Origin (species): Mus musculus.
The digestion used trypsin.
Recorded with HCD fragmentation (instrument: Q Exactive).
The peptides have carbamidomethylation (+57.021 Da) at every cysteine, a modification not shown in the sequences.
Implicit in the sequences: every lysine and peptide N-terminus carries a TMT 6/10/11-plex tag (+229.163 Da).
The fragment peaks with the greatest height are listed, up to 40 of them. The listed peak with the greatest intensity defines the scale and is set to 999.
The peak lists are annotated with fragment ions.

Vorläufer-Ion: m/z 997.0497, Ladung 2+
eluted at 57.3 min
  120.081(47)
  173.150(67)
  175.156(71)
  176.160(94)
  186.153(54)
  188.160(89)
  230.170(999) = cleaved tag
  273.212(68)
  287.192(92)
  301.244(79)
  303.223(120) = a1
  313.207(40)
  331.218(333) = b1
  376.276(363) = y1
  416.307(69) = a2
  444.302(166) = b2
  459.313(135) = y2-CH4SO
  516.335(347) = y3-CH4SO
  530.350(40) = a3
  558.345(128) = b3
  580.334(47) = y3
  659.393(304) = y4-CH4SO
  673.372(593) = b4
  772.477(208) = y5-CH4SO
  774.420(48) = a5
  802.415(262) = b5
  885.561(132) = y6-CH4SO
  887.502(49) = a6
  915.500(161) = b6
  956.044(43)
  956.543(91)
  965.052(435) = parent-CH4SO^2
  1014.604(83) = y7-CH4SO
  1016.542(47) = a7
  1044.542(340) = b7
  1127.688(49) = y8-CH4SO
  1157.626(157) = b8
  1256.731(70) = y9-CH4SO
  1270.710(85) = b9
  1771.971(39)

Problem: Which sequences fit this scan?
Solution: TLNDELEIIE(me)GM(ox)K
Estimated probability: 90%

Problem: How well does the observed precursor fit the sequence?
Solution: The calculated value is m/z 997.0500, and the resulting error is -0.3 ppm.

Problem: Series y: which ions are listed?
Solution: y1 and y3.

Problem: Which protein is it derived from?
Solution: 60 kDa heat shock protein, mitochondrial (Hspd1, P63038), residues 206 to 218.